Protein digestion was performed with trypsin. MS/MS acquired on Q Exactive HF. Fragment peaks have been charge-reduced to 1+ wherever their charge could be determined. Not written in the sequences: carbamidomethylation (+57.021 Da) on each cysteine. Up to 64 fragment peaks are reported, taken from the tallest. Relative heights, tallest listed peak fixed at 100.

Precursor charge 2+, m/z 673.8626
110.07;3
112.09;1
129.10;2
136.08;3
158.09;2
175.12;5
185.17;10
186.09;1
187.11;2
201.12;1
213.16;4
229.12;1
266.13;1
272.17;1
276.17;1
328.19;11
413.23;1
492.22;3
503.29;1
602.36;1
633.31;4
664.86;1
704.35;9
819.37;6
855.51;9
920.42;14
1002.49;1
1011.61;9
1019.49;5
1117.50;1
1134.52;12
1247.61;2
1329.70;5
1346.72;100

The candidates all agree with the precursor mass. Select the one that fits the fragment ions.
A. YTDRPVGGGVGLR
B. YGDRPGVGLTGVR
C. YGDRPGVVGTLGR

Answer: C (YGDRPGVVGTLGR). Matches among the b and y ions: 3 for A, 5 for B and 7 for C.

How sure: near certain, 99%
Fragment assignments:
immonium R-NH3: 112.09
immonium Y: 136.08
y1-NH3: 158.09
y1: 175.12
b4: 492.22
y5: 503.29
y6: 602.36
p-H2O++: 664.86
y9: 855.51
b10: 1002.49
y10: 1011.61
p: 1346.72